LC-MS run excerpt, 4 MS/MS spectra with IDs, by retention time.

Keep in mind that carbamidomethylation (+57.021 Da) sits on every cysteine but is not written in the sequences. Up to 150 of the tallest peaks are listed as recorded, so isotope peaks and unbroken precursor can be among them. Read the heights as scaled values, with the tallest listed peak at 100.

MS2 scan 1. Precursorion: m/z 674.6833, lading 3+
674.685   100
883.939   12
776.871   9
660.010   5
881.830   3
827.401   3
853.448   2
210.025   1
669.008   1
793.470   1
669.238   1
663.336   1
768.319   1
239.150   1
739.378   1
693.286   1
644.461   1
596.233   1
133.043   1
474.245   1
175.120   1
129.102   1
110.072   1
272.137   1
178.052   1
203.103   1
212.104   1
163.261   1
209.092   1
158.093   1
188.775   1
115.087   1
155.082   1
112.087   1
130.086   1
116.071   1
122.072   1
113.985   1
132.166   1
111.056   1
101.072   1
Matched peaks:
- y(1), 175.120
- y(6), 474.245
- y(21)++, 776.871
- y(22)++, 827.401
- y(23)++, 883.939
- b(18)++, 739.378
- y(1)-NH3, 158.093
- y(3)-NH3, 272.137
- b(2)-NH3, 239.150
- b(7)-NH3, 793.470
- prec-NH3+++, 669.008
- prec+++, 674.685
- internal-PG, 155.082
- internal-PGG, 212.104
- R-NH3 immonium, 112.087
Peptide call: VRLTPSRPGGGGGGGGGGAGGAGGR
Estimated probability: 0.90
Share of listed intensity explained: 88%
Observed mass: 2021.028 Da

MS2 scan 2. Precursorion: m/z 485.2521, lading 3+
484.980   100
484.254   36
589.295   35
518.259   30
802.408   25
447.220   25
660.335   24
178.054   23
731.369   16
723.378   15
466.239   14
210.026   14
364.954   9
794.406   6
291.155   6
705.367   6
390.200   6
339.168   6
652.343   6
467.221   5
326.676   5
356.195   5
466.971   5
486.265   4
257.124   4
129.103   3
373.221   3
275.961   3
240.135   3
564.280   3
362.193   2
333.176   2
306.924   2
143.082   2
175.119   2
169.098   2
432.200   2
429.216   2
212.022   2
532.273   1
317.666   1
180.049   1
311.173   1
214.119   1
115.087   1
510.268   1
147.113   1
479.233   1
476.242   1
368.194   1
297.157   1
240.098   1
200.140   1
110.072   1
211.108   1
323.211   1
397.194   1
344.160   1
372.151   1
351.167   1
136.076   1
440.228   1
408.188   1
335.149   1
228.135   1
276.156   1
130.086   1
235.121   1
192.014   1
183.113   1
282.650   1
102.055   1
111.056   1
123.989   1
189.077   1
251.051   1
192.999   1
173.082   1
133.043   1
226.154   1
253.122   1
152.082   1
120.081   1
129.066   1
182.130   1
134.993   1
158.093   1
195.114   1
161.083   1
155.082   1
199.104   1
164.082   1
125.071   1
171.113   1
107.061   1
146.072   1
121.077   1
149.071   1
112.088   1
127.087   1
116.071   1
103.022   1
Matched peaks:
- y(1), 147.113
- y(2), 276.156
- y(3), 333.176
- y(4), 390.200
- y(5), 447.220
- y(6), 518.259
- y(7), 589.295
- y(8), 660.335
- y(9), 731.369
- y(10), 802.408
- b(2), 228.135
- b(3), 356.195
- b(6), 652.343
- b(7), 723.378
- y(1)-H2O, 129.103
- y(1)-NH3, 130.086
- b(2)-NH3, 211.108
- b(3)-NH3, 339.168
- b(4)-H2O, 466.239
- b(4)-NH3, 467.221
- b(5)-NH3, 564.280
- b(7)-H2O, 705.367
- a(2), 200.140
- internal-AA-CO, 115.087
- internal-AG, 129.066
- internal-AA, 143.082
- internal-PA, 169.098
- internal-AAA, 214.119
- internal-PAA, 240.135
- internal-QQ, 257.124
- internal-QPA, 297.157
- internal-PAAA, 311.173
- internal-QPAA, 368.194
- E immonium, 102.055
Peptide call: QVQQPAAAAAAGGGEK
Estimated probability: 0.99
Share of listed intensity explained: 50%
Observed mass: 1452.734 Da

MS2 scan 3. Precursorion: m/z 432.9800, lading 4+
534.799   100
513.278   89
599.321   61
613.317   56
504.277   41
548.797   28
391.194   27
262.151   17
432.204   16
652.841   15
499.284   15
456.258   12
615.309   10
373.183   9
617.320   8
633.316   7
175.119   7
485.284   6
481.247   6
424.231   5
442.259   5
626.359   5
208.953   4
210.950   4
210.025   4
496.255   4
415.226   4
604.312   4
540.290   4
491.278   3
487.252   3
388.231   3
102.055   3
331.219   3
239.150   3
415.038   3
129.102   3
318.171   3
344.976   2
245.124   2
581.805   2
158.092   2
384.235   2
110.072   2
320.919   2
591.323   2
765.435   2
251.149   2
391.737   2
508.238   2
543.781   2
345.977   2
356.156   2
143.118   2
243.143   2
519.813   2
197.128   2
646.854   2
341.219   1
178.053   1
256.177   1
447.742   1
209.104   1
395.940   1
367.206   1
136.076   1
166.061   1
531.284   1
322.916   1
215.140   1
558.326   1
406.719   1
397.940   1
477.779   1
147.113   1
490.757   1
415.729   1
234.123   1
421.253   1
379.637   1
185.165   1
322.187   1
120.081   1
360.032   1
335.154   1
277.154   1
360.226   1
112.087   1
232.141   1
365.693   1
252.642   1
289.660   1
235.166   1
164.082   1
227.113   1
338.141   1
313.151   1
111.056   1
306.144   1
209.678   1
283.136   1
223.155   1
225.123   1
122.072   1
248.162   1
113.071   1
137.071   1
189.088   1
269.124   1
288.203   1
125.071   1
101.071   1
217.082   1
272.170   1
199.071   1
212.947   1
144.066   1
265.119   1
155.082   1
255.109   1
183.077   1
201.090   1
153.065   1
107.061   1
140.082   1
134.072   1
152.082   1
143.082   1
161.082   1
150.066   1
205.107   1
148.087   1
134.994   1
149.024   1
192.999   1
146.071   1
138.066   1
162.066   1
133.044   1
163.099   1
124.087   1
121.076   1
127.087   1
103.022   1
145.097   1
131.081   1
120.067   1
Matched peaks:
- y(1), 175.119
- y(2), 262.151
- y(3), 391.194
- y(4), 504.277
- y(4)++, 252.642
- y(5), 633.316
- b(2), 256.177
- b(3), 384.235
- b(5), 626.359
- b(6)++, 391.737
- b(7)++, 456.258
- b(8)++, 513.278
- b(9)++, 548.797
- b(10)++, 613.317
- y(1)-NH3, 158.092
- y(2)-NH3, 245.124
- y(3)-H2O, 373.183
- y(4)-NH3, 487.252
- y(5)-H2O, 615.309
- b(2)-NH3, 239.150
- b(2)-NH3++, 120.081
- b(3)-NH3, 367.206
- b(6)-NH3, 765.435
- b(7)-NH3++, 447.742
- b(10)-H2O++, 604.312
- internal-ES-CO, 189.088
- internal-ES-H2O, 199.071
- internal-ES, 217.082
- Q immonium, 101.071
- E immonium, 102.055
- R-NH3 immonium, 112.087
Peptide call: VRQLERENAELESR
Estimated probability: 0.99
Share of listed intensity explained: 50%
Observed mass: 1727.891 Da

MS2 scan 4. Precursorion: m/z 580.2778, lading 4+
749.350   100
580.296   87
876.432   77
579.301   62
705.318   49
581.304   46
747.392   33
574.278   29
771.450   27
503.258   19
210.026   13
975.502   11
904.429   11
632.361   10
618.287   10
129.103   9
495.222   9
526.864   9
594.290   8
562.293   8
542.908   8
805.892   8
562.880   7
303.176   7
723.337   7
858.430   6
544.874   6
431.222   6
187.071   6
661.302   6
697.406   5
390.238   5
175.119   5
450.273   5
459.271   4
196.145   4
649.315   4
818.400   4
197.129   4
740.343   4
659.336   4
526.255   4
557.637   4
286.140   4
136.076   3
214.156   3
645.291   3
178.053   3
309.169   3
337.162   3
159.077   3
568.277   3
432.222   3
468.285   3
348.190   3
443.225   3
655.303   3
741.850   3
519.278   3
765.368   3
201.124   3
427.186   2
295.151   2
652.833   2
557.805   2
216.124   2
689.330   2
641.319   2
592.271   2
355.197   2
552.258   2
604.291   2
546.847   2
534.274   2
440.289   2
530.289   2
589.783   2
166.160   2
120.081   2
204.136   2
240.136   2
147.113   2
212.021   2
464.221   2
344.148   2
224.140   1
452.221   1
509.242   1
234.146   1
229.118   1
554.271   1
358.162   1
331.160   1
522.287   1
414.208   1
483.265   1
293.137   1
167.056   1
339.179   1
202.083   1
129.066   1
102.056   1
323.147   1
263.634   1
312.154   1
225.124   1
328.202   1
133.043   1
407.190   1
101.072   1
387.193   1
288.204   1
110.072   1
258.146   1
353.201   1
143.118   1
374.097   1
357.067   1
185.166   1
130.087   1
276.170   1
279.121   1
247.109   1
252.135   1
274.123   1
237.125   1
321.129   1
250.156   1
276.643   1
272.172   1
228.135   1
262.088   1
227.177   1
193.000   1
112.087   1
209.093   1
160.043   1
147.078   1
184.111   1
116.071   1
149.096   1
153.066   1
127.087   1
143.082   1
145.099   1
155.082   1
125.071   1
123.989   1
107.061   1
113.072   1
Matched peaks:
- y(1), 147.113
- y(2), 234.146
- y(3), 348.190
- y(4), 495.222
- y(5), 594.290
- y(6), 723.337
- b(3), 328.202
- b(4), 443.225
- b(6), 661.302
- b(11)++, 652.833
- y(1)-H2O, 129.103
- y(1)-NH3, 130.087
- y(3)-NH3, 331.160
- y(6)-CH4SO, 659.336
- y(6)-H2O, 705.318
- Q immonium, 101.072
- E immonium, 102.056
- C(cam) immonium, 133.043
- Y immonium, 136.076
Peptide call: AKQDM[Oxidation]ACLLKEYQEVM[Oxidation]NSK
Estimated probability: 0.90
Share of listed intensity explained: 12%
Observed mass: 2317.082 Da

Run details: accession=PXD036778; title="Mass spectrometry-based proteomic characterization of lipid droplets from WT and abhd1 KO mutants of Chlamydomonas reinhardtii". Material from Chlamydomonas reinhardtii was analysed. Lipid droplets were isolated from nitrogen-starved Chlamydomonas reinhardtii wild type and two abhd1 insertional knockout mutants. Label-free proteomics compares the LD protein composition between the mutants and wild type, with three replicates each. Conditions of this sample: material: isolated lipid droplets; treatment: nitrogen starvation; genotype: abhd1-1 knockout. Digestion protease: trypsin. The instrument was Q Exactive HF.